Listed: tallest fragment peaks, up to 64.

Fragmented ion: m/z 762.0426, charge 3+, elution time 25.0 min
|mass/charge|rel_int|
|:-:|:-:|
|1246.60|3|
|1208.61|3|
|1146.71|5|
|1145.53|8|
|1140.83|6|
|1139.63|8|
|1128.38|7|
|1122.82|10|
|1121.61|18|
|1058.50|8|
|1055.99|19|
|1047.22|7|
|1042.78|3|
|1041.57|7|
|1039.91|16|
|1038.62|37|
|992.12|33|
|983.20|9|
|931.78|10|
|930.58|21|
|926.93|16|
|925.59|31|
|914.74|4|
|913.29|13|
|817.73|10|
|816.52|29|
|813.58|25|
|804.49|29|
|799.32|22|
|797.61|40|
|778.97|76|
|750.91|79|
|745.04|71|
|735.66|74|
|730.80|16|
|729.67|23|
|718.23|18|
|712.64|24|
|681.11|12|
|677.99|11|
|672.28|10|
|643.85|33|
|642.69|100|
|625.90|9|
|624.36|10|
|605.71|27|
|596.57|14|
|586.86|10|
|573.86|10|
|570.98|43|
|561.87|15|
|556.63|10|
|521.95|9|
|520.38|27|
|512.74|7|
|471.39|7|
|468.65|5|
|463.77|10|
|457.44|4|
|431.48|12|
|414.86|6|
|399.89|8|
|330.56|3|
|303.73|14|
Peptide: (+229.16)-SSS(+79.97)LIQLTSQNSSPNQQR
Match probability: 0.55
Runners-up: (+229.16)-SS(+79.97)SLIQLTSQNSSPNQQR [0.35]; (+229.16)-S(+79.97)SSLIQLTSQNSSPNQQR [0.10]
Positional isomers that this scan does not fully resolve.
Protein: Cleavage and polyadenylation specificity factor subunit 4 (CPSF4, O95639)
Organism: Homo sapiens
Measured neutral mass: 2283.106 Da
Assignments (first sequence):
642.69	y(5)
797.61	b(5)
1038.62	b(7)
643.85	y(5) isotope
925.59	b(6)
816.52	y(7)
930.58	y(8)
1055.99	b(17)^2+
1121.61	b(8)-H2O
431.48	y(3)
677.99	b(10)^2+
931.78	y(8) isotope
1058.50	y(9)
1139.63	b(8)
1145.53	y(10)
1140.83	b(8) isotope
1146.71	y(10) isotope
1208.61	b(9)-H2O
1246.60	y(11)

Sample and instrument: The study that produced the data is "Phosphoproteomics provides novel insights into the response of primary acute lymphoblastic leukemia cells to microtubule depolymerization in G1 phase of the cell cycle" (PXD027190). The sample analysed here came from Homo sapiens. The study asks which protein expression and phosphorylation changes follow microtubule depolymerization by vincristine in G1-phase primary acute lymphoblastic leukemia cells. Elutriated G1 cells were treated with vehicle or vincristine for 12 h, with or without palbociclib pretreatment to block death induction, in biological triplicate and measured by TMT-multiplexed phosphoproteomics and total proteomics. Sample conditions: strain: ALL-5 primary acute lymphoblastic leukemia cells; material: cells (G1 phase, elutriated); health: acute lymphoblastic leukemia; medium: Iscove's Modified Dulbecco's Medium with supplements; extract: phosphopeptide enriched (TiO2 and Fe-NTA). Protease for the digest: trypsin. Instrument: Orbitrap Fusion Lumos. Fragment tolerance: 0.5 m/z.